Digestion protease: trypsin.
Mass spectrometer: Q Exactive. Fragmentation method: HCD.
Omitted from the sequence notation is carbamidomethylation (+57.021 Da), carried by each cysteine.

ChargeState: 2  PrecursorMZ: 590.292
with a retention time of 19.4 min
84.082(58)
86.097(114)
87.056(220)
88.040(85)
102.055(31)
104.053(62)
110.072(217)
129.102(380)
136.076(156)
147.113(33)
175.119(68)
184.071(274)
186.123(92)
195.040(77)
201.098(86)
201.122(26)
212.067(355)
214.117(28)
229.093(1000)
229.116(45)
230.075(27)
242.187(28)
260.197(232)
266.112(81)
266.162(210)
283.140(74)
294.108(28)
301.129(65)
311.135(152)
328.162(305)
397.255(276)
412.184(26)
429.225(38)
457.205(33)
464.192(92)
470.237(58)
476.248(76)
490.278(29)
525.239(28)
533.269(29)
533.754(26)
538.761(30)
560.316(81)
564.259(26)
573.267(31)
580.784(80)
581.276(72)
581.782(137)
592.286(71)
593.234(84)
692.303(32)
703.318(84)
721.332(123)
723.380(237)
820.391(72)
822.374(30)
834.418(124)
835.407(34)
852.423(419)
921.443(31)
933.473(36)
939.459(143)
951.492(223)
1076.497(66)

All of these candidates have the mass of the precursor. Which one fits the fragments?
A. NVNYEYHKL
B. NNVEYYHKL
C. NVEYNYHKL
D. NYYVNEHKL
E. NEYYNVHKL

B, i.e. NNVEYYHKL.

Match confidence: 0.99
Explained peaks:
* 84.082 = Imm-K-NH3
* 86.097 = Imm-L/I
* 87.056 = a1
* 102.055 = Imm-E
* 110.072 = Imm-H
* 136.076 = Imm-Y
* 186.123 = internal NV-CO
* 201.098 = a2
* 201.122 = internal VE-CO
* 212.067 = b2-NH3
* 214.117 = internal NV
* 229.093 = b2
* 229.116 = internal VE
* 242.187 = y2-H2O
* 260.197 = y2
* 266.162 = internal HK
* 301.129 = internal YH
* 311.135 = b3-NH3
* 328.162 = b3
* 397.255 = y3
* 429.225 = internal YHK
* 457.205 = b4
* 464.192 = internal YYH
* 476.248 = y7^2+
* 533.269 = y8^2+
* 560.316 = y4
* 581.782 = precursor-NH3^2+
* 592.286 = internal YYHK
* 593.234 = internal EYYH
* 723.380 = y5
* 834.418 = y6-H2O
* 835.407 = y6-NH3
* 852.423 = y6
* 933.473 = y7-H2O
* 951.492 = y7